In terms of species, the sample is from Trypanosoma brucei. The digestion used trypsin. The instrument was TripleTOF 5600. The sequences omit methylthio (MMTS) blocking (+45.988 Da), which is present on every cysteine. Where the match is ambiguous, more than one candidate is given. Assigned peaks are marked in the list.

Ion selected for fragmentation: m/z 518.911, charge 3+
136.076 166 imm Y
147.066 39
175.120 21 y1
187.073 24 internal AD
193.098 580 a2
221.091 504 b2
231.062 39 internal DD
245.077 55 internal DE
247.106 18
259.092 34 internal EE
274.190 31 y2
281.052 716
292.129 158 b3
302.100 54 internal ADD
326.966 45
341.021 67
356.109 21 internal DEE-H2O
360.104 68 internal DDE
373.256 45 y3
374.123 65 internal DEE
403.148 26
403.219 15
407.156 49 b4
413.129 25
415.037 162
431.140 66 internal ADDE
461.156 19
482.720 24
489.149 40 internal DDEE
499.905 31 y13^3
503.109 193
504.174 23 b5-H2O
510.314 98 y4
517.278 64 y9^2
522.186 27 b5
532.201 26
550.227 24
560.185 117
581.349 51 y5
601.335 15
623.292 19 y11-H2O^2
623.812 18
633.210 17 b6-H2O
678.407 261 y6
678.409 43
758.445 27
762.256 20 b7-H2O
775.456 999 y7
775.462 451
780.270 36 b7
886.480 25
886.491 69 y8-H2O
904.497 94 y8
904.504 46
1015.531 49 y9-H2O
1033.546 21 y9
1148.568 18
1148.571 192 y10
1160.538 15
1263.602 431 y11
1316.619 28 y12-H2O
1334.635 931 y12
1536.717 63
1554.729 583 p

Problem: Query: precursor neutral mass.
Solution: With 1.00728 as the proton mass, (m/z − 1.00728) × 3 = 1553.711 Da.

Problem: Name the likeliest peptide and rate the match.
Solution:
- GYADDEEPPAHVVR - almost certain